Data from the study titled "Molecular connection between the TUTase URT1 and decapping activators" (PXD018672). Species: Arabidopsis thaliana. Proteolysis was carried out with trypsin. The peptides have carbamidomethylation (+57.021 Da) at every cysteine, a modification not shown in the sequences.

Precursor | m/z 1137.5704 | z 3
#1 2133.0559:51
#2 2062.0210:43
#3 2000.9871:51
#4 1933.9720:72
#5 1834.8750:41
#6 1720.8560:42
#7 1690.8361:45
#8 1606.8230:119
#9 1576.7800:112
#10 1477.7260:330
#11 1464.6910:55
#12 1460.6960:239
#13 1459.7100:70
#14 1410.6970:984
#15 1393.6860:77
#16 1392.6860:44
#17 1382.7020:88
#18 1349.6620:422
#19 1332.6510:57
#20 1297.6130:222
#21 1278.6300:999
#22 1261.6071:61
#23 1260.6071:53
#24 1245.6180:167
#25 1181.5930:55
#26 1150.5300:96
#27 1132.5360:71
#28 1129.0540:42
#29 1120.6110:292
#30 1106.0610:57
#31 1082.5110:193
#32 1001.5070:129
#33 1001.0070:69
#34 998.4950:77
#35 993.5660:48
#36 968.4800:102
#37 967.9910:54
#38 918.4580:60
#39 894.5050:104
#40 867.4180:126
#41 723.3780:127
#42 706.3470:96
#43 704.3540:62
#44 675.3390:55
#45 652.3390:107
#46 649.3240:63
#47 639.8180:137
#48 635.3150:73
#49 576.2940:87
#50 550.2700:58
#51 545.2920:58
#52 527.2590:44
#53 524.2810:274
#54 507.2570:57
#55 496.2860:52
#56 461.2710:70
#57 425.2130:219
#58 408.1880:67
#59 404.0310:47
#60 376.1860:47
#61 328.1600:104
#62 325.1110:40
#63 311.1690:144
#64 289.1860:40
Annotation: y3 at 289.1860 | y5 at 461.2710 | y6 at 576.2940 | y7 at 704.3540 | y8 at 867.4180 | y9 at 968.4800 | y10 at 1082.5110 | y11 at 1181.5930 | y12 at 1278.6300 | y12^2+ at 639.8180 | y13 at 1349.6620 | y13^2+ at 675.3390 | y14 at 1477.7260 | y15 at 1576.7800 | y16 at 1690.8361 | y19 at 2000.9871 | y19^2+ at 1001.0070 | b3 at 376.1860 | b9 at 998.4950 | b12 at 1297.6130 | b13 at 1410.6970 | b15 at 1606.8230 | b16 at 1720.8560 | b17 at 1834.8750 | b18 at 1933.9720 | b19 at 2062.0210 | b20 at 2133.0559 | y8-H2O^2+ at 425.2130 | y12-H2O at 1260.6071 | y12-NH3 at 1261.6071 | y13-NH3 at 1332.6510 | y14-H2O at 1459.7100 | y14-NH3 at 1460.6960 | b13-H2O at 1392.6860 | b13-NH3 at 1393.6860 | a13 at 1382.7020 | internal PVN at 311.1690 | internal VNN at 328.1600 | internal PVNNV at 524.2810 | internal PVNNVQ at 652.3390 | y19^2+ M+1 at 1001.5070
Rank 1: FIDEGTVVHGNQIPVNNVQAPVNTYQDTAAAK
ID confidence: firm
Chemical formula: C149H232N42O50
Bonds covered: 18 of 31
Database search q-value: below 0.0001
Precursor neutral mass: 3409.689 Da
Order not shown by the fragments: F1-D3, E4-H9, G10-Q12, P14-V15, T28-A29, A30-K32